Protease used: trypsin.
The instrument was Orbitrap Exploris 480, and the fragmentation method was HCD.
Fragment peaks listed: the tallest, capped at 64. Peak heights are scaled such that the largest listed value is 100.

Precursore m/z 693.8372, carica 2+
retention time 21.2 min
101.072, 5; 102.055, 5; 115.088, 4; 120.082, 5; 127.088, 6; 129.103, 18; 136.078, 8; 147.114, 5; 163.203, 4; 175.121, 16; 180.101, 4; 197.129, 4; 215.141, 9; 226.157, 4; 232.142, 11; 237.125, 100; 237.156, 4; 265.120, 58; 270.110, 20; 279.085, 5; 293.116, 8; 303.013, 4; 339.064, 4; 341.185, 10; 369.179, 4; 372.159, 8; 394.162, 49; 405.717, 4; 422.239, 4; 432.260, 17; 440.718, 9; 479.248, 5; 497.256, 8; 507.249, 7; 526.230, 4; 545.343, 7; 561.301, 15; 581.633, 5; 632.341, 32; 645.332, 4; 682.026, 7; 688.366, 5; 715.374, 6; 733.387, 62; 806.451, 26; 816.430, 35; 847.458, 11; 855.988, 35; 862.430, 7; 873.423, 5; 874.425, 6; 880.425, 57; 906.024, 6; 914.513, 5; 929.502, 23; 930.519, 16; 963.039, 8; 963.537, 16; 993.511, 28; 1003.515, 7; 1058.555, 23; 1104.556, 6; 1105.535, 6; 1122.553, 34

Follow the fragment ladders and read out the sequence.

Precursor m/z = 693.8372, charge = 2+, neutral mass = 1385.660 Da.

y fragments, read from the C-terminus, starting with one water and one proton (19.018):
y1 175.121: +156.103 = R
y2 232.142: +57.021 = G
y4 432.260: +200.118 = tentatively L/I + S, or T + V, order unknown
y5 561.301: +129.041 = E
y6 632.341: +71.040 = A
y7 733.387: +101.046 = T
y8 880.425: +147.038 = M(+15.99)
y9 993.511: +113.086 = L/I
y10 1122.553: +129.042 = E
What remains between the final y ion and the whole peptide (MH+)? 264.11 = tentatively T + Y, order unknown

For the b series, read from the N-terminus and start from a proton (1.007):
b2 265.120: +264.113 = tentatively T + Y, order unknown
b3 394.162: +129.042 = E
b4 507.249: +113.087 = L/I

Together the steps give <gap 264.113>ELM[Oxidation]TAE<gap 200.118>GR, with each open stretch written as its mass. Read L as L or I.

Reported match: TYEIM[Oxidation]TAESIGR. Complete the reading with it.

TY accounts for the 264.113 gap (calc. 264.111).
SI accounts for the 200.118 gap (calc. 200.116).
Its calculated mass is 1385.650 Da, and the precursor gives 1385.660.

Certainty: 99%
Peaks accounted for:
y1: 175.12
y2: 232.14
y4: 432.26
y5: 561.30
y6: 632.34
y7: 733.39
y8: 880.43
y8++: 440.72
y9: 993.51
y9++: 497.26
y10: 1122.55
b2: 265.12
b3: 394.16
b4: 507.25
y7-H2O: 715.37
y8-CH4SO: 816.43
y10-CH4SO: 1058.56
y10-NH3: 1105.54
a2: 237.13
int. YE: 293.12
immonium E: 102.06
immonium Y: 136.08